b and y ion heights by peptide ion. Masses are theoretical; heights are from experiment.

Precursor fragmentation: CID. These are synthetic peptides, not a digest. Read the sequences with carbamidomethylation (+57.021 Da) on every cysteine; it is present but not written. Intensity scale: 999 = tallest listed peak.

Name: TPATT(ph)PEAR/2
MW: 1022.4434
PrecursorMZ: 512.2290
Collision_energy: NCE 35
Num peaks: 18
175.1190 50 y1
199.1077 90 b2
246.1561 320 y2
270.1448 120 b3
327.1364 10 y5++
371.1925 100 b4
375.1987 20 y3
377.6602 20 y6++
413.1787 290 y7++
461.7051 769 y8++
472.2514 999 y4
552.2065 160 b5
653.2654 120 y5
754.3131 220 y6
778.3019 160 b7
825.3502 290 y7
849.3390 20 b8
922.4030 30 y8

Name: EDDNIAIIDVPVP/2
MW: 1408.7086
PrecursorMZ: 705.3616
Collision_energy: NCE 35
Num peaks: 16
312.1918 100 y3
411.2602 50 y4
474.1467 20 b4
526.2871 60 y5
587.2308 90 b5
639.3712 999 y6
658.2679 130 b6
752.4553 140 y7
771.3519 829 b7
823.4924 100 y8
884.4360 130 b8
936.5764 20 y9
999.4630 40 b9
1098.5314 70 b10
1165.6464 30 y11
1294.6525 140 b12

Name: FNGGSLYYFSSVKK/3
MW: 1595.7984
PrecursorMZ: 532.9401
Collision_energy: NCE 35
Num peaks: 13
262.1186 100 b2
348.2080 10 y6++
429.7396 30 y7++
461.3082 20 y4
511.2713 90 y8++
548.3402 20 y5
567.8134 60 y9++
611.3293 60 y10++
639.8401 40 y11++
668.3508 999 y12++
695.4086 30 y6
725.3723 260 y13++
858.4720 20 y7

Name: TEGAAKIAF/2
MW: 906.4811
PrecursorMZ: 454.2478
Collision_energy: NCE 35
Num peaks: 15
166.0863 230 y1
231.0975 430 b2
237.1234 60 y2
288.1190 40 b3
359.1561 90 b4
371.7083 110 b8++
403.7240 20 y8++
430.1932 40 b5
478.3024 50 y4
549.3395 160 y5
558.2882 10 b6
620.3766 40 y6
671.3723 90 b7
677.3981 999 y7
742.4094 270 b8

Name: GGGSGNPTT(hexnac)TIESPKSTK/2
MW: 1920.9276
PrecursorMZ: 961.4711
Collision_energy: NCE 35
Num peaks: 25
335.1925 130 y3
430.1681 190 b6
495.7769 30 y9++
560.3402 729 y5
628.2686 30 b8
647.3723 999 y6
647.8405 220 y10++
698.3643 20 y11++
746.8907 60 y12++
776.4149 679 y7
794.3785 20 b15++
803.9122 70 y13++
837.8945 130 b16++
875.9389 80 y15++
889.4989 360 y8
904.4496 190 y16++
990.5466 490 y9
1033.4432 40 b10
1275.5699 60 b12
1294.6737 40 y10
1395.7213 30 y11
1492.7740 410 y12
1587.7496 40 b15
1606.8170 40 y13
1674.7817 10 b16

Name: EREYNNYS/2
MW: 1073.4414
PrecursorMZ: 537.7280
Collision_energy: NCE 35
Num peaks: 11
269.1132 50 y2
286.1510 10 b2
383.1561 10 y3
403.6750 190 b6++
485.2067 999 b7++
497.1991 20 y4
578.2569 20 b4
692.2998 30 b5
789.3050 60 y6
806.3428 110 b6
969.4061 40 b7

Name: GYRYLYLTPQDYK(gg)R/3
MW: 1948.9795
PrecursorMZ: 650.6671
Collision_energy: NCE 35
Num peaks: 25
377.1932 20 b3
408.7056 20 b6++
412.2065 20 y5++
417.2568 40 y2
460.7329 999 y6++
465.2476 40 b7++
511.2567 120 y7++
515.7715 200 b8++
540.2565 30 b4
564.2979 20 b9++
567.7988 40 y8++
580.3202 100 y3
628.3271 50 b10++
653.3406 20 b5
685.8406 20 b11++
695.3471 160 y4
767.3723 30 b12++
787.4041 10 y11++
816.4039 90 b6
823.4057 100 y5
888.4412 30 b13++
920.4584 410 y6
929.4880 140 b7
1021.5061 50 y7
1030.5356 370 b8